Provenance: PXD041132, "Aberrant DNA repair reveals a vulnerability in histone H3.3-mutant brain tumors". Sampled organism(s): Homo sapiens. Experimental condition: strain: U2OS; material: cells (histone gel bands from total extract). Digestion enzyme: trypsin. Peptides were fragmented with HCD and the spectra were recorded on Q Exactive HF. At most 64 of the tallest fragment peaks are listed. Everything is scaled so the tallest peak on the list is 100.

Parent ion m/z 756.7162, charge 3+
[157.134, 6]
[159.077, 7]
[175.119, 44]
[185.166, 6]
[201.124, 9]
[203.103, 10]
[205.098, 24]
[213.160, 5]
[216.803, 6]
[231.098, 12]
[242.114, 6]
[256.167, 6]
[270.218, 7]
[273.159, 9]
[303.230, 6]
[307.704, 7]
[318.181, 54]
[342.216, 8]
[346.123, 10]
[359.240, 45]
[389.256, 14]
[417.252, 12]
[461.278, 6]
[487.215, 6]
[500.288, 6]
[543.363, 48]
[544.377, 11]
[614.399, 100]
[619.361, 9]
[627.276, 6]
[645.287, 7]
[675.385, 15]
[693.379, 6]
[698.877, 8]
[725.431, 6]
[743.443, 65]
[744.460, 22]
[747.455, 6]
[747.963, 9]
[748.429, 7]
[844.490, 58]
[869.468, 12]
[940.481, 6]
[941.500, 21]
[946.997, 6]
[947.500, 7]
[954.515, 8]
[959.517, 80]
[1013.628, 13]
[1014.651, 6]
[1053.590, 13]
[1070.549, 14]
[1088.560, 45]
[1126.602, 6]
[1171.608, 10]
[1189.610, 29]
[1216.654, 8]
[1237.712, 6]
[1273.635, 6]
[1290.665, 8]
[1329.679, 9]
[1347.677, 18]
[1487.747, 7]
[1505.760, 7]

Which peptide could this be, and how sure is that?
FGIVTSSAGTGTTEDTEAK[Propionyl]K[Propionyl]R 90%

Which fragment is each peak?
int(SA) at 159.08, y(1) at 175.12, int(IV-CO) at 185.17, int(VT) at 201.12, int(TT) at 203.10, b(2) at 205.10, int(IV) at 213.16, int(TE) at 231.10, int(AK[Propionyl]) at 256.17, y(4) 2+ at 307.70, b(3) at 318.18, y(2)-NH3 at 342.22, int(TED) at 346.12, y(2) at 359.24, a(4) at 389.26, b(4) at 417.25, b(5)-H2O at 500.29, y(3) at 543.36, y(4) at 614.40, y(5)-H2O at 725.43, y(5) at 743.44, y(6) at 844.49, y(7)-H2O at 941.50, y(7) at 959.52, y(8)-H2O at 1070.55, y(8) at 1088.56, y(9)-H2O at 1171.61, y(9) at 1189.61, y(10)-NH3 at 1273.64, y(10) at 1290.67, y(11) at 1347.68, y(13)-H2O at 1487.75, y(13) at 1505.76

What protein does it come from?
SAP domain-containing ribonucleoprotein (SARNP, P82979), residues 181 to 201.

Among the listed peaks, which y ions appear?
y1, y2, y3, y4, y5, y6, y7, y8, y9, y10, y11 and y13.

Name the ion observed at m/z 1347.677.
m/z 1347.677: y(11), the last 11 residues (GTTEDTEAKKR), charge 1+.

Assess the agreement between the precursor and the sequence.
The theoretical m/z is 756.7167, which gives an error of -0.6 ppm.